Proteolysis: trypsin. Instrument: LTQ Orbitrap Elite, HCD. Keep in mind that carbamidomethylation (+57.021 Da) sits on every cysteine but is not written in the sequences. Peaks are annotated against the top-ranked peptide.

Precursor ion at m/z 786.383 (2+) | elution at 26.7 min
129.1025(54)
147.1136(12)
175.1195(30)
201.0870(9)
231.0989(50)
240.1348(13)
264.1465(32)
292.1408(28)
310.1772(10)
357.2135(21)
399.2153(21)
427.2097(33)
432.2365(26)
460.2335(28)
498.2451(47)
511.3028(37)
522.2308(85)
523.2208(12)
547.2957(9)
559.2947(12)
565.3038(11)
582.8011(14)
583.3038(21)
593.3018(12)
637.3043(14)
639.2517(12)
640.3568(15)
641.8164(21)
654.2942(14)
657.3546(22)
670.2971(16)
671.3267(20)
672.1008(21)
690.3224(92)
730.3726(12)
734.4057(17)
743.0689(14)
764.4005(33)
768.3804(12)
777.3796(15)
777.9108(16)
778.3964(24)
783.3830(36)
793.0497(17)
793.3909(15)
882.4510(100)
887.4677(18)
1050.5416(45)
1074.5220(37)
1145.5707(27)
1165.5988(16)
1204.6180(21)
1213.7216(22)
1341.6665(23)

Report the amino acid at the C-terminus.
Residue: aspartate (D).

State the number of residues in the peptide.
The peptide has 16 residues.

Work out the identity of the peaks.
mz,ion
231.0989,y2
522.2308,y5
690.3224,y7
1074.5220,y11
1145.5707,y12
641.8164,y13^2
427.2097,b4
498.2451,b5
670.2971,b7
783.3830,b8
882.4510,b9
1050.5416,b11
1204.6180,b13
1341.6665,b14
399.2153,a4
777.3796,precursor-H2O^2
292.1408,internal-PGH
460.2335,internal-PAPGH

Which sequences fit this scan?
#1 FAAHAGDLVPAPGHPD (confident, 99%)